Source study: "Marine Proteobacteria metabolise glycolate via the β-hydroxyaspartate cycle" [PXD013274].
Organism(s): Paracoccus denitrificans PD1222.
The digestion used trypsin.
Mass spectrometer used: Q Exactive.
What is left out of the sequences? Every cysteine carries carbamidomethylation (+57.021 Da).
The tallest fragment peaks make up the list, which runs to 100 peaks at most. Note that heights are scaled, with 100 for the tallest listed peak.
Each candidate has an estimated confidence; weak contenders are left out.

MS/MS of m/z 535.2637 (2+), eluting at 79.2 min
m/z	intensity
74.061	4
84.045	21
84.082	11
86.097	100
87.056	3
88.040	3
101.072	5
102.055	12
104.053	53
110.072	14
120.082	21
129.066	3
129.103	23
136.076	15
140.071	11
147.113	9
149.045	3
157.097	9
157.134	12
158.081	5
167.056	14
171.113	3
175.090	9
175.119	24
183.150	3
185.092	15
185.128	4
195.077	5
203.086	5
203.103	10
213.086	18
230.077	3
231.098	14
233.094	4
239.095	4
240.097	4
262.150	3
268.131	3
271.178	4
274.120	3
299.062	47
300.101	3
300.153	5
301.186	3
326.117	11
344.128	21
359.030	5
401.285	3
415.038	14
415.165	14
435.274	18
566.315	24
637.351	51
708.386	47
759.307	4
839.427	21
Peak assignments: [(74.061, "imm(T)"), (84.045, "imm(E-H2O)"), (86.097, "imm(L/I)"), (102.055, "a1"), (104.053, "imm(M)"), (120.082, "imm(F)"), (175.090, "internal MA-CO"), (175.119, "y1"), (203.086, "internal MA"), (203.103, "a2"), (213.086, "b2-H2O"), (231.098, "b2"), (233.094, "internal TM"), (271.178, "y2-NH3"), (344.128, "b3-H2O"), (415.165, "b4-H2O"), (435.274, "y3"), (566.315, "y4"), (637.351, "y5"), (708.386, "y6"), (839.427, "y7")]
Leading candidate: ETMAAMFLR
Assignment confidence: confident
Molecular formula: C46H76N12O13S2; Calculated mass: 1068.5096 Da; Precursor mass error: +3.0 ppm; Explained intensity: 64%; Backbone bonds with an ion: 6 of 8; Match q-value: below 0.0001; Protein: Putative RNA methylase (Pden_2378, A1B4M4); Position in protein: 201-209; Organism: Paracoccus denitrificans; Neutral mass: 1068.513 Da